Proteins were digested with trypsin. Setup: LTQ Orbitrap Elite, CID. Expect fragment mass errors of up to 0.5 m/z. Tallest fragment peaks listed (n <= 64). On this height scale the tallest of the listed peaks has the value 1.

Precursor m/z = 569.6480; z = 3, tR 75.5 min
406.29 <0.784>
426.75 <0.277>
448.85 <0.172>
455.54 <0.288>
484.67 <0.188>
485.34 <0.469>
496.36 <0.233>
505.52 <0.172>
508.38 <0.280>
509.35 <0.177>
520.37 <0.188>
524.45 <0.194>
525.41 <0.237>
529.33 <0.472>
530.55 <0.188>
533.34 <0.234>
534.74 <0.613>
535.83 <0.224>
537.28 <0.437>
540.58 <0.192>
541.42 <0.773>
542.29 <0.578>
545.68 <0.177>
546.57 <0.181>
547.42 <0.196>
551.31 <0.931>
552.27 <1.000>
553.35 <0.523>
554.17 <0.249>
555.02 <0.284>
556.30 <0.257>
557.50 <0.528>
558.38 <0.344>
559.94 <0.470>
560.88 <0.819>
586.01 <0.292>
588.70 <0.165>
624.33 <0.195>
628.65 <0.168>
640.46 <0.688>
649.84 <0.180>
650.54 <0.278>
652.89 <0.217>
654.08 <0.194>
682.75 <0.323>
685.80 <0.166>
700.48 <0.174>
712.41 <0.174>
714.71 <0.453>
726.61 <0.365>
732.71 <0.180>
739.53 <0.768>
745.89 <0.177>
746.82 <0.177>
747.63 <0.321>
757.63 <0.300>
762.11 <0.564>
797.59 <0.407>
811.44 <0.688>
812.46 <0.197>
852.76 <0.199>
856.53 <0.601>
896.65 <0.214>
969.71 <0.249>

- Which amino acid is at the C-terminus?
  R, that is, arginine.

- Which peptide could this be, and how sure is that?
  AIAPALLFVPAM[Oxidation]SAYR (prob. 0.99)

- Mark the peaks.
  496.36  y4+
811.44  y7+
529.33  y9++
586.01  y10++
726.61  y13++
762.11  y14++
537.28  b6+
650.54  b7+
797.59  b8+
896.65  b9+
448.85  b9++
649.84  b13++
406.29  y7++ or b5-H2O+
812.46  y7+ M+1